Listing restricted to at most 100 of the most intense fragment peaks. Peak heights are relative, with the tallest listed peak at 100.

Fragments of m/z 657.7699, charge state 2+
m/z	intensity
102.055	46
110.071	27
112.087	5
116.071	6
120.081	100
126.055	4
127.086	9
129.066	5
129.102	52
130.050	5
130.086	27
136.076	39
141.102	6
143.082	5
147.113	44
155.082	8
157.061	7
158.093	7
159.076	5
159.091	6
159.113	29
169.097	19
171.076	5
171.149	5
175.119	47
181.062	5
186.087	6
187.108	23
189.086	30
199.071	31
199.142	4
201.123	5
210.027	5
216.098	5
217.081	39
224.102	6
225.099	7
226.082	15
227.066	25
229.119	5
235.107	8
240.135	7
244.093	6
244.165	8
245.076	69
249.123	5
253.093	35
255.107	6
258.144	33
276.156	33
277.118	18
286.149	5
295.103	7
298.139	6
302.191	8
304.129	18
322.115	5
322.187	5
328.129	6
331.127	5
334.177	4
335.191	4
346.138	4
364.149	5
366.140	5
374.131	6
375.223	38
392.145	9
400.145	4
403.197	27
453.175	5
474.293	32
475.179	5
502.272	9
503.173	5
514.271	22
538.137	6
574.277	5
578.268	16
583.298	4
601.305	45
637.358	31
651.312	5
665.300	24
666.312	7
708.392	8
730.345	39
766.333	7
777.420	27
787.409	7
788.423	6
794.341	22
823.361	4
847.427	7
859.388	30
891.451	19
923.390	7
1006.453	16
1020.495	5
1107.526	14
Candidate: (ac)-SDFEESGAM(ox)QR [medium]
Observed mass: 1313.525 Da
Marked peaks: 120.081 -> imm. F, 245.076 -> b2, 175.119 -> y1, 102.055 -> a1, 601.305 -> y6-64, 217.081 -> a2, 730.345 -> y7-64, 859.388 -> y8-64, 227.066 -> b2-18, 665.300 -> y6, 794.341 -> y7, 514.271 -> y5-64, 1006.453 -> y9-64, 578.268 -> y5, 392.145 -> b3, 158.093 -> y1-17, 923.390 -> y8, 374.131 -> b3-18, 216.098 -> internal SGA, 364.149 -> a3, 112.087 -> imm. R-17, 503.173 -> b4-18, 130.050 -> b1, 286.149 -> y2-17

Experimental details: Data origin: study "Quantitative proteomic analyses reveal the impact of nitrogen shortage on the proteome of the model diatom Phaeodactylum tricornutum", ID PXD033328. Derived from Phaeodactylum tricornutum. Sample conditions: strain: Pt1 CCMP2561; material: cells; time: 7 days. The protein sample was treated with trypsin for digestion. The instrument was Q Exactive HF, and the fragmentation method was HCD.